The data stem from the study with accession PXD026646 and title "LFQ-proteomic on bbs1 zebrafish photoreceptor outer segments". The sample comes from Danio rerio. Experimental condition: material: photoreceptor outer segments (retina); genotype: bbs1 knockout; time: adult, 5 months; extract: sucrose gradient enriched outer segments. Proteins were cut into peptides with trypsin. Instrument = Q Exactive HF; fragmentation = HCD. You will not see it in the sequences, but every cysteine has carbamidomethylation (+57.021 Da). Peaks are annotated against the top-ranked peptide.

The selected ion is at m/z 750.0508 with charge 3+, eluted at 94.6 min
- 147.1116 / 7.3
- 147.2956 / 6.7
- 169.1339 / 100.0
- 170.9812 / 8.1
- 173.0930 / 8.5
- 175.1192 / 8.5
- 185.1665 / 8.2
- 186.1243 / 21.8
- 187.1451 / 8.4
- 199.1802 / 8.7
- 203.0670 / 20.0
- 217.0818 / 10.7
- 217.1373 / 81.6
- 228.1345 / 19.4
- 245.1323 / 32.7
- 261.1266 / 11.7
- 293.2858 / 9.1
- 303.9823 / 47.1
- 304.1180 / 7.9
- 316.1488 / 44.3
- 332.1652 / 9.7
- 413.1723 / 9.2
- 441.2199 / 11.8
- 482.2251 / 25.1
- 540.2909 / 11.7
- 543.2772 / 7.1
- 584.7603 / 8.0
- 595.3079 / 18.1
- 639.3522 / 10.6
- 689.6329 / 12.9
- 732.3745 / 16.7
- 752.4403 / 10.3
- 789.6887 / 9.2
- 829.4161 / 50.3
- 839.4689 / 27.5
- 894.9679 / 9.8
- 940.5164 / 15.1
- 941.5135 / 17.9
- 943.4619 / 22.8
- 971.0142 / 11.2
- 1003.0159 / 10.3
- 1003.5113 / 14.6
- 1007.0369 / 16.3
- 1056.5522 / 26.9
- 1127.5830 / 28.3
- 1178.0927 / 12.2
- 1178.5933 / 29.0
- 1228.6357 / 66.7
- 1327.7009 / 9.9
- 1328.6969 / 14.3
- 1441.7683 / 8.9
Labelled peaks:
- 147.1116: y1
- 482.2251: y4
- 595.3079: y5
- 732.3745: y6
- 829.4161: y7
- 943.4619: y8
- 1056.5522: y9
- 1127.5830: y10
- 1228.6357: y11
- 1327.7009: y12
- 245.1323: b2
- 332.1652: b3
- 217.1373: a2
- 1328.6969: y12 isotope
Possible identities:
* LMSESLM[+15.9949]LVTALNPHIGYDK, probable, 95%
Modified residues: oxidation on M7
Calculated mass: 2247.1279 Da
Precursor error: +1.2 ppm
Backbone bonds with an ion: 12 of 19
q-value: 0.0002
Organism: Danio rerio
Measured neutral mass: 2247.131 Da